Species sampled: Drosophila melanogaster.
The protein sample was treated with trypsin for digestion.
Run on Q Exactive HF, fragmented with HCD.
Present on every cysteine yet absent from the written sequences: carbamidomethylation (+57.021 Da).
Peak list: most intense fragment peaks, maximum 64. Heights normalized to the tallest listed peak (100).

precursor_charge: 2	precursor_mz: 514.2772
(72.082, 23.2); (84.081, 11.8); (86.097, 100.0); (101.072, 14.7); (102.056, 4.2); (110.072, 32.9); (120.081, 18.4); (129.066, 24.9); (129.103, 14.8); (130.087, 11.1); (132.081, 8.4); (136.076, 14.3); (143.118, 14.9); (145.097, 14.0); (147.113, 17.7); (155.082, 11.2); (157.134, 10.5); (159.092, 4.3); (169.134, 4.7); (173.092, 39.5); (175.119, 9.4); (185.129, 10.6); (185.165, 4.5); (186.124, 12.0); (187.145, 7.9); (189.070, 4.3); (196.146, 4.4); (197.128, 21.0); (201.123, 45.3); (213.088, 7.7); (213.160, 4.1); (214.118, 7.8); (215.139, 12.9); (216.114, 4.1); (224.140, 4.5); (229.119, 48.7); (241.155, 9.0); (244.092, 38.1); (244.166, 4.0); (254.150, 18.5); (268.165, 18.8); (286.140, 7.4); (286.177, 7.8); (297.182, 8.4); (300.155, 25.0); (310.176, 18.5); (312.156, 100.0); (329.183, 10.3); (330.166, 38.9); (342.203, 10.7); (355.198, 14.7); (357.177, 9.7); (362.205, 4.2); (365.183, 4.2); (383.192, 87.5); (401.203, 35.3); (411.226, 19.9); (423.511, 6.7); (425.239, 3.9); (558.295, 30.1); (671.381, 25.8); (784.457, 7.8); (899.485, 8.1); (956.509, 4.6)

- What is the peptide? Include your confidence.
  * AGDLLFTYK, 0.99

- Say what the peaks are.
  86.097 [immonium L/I], 244.092 [b3], 558.295 [y4], 671.381 [y5], 129.066 [b2], 411.226 [y3], 310.176 [y2], 120.081 [immonium F], 147.113 [y1], 129.103 [y1-H2O], 101.072 [a2], 136.076 [immonium Y], 84.081 [immonium K-NH3], 130.087 [y1-NH3], 342.203 [DLL internal], 329.183 [a4], 357.177 [b4], 899.485 [y7], 784.457 [y6], 286.140 [GDL internal], 956.509 [y8], 362.205 [LFT internal]

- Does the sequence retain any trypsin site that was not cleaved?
  No site was missed.

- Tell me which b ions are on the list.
  b2, b3 and b4.